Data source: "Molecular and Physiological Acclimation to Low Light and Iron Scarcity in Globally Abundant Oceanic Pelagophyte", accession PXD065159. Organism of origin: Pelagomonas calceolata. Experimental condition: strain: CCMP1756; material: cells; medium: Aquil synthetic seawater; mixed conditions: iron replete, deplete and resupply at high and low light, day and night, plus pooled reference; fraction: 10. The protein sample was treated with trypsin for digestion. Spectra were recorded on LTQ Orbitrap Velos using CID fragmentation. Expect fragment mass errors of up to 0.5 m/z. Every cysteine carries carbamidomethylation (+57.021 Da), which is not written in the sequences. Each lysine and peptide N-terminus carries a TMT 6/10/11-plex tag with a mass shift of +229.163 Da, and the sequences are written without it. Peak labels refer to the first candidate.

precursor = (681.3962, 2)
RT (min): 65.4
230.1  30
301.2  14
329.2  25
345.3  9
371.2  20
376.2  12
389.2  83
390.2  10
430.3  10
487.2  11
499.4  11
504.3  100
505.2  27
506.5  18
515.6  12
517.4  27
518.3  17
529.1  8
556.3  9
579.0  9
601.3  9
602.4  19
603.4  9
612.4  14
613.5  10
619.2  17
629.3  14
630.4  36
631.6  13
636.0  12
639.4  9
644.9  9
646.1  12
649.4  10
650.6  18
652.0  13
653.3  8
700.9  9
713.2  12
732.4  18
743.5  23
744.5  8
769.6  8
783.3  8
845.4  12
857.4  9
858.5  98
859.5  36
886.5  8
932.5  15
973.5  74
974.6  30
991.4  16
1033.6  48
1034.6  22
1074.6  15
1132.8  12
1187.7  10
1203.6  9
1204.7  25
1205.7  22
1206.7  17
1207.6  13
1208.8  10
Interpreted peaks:
y3	389.2
y4	504.3
y5	619.2
y6	732.4
y7	845.4
y8	932.5
y9	1033.6
b1	329.2
b2	430.3
b4	630.4
b5	743.5
b6	858.5
b7	973.5
b8	1074.6
b9	1187.7
y3-H2O	371.2
y4-NH3	487.2
b4-H2O	612.4
a1	301.2
a4	602.4
b3 or y9++	517.4
y3 iso1	390.2
y4 iso1	505.2
b4 iso1	631.6
b5 iso1	744.5
b6 iso1	859.5
b7 iso1	974.6
y9 iso1	1034.6
Matches:
#1 VTSILDDTLR - 0.99
Molecular formula: C56[13C]4H105N14[15N]O20
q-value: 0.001
Protein match: Major facilitator superfamily (MFS) profile domain-containing protein (PECAL_5P27820, A0A8J2T1W8)
Protein positions: 243-252
Taxon: Pelagomonas calceolata
Neutral mass: 1360.778 Da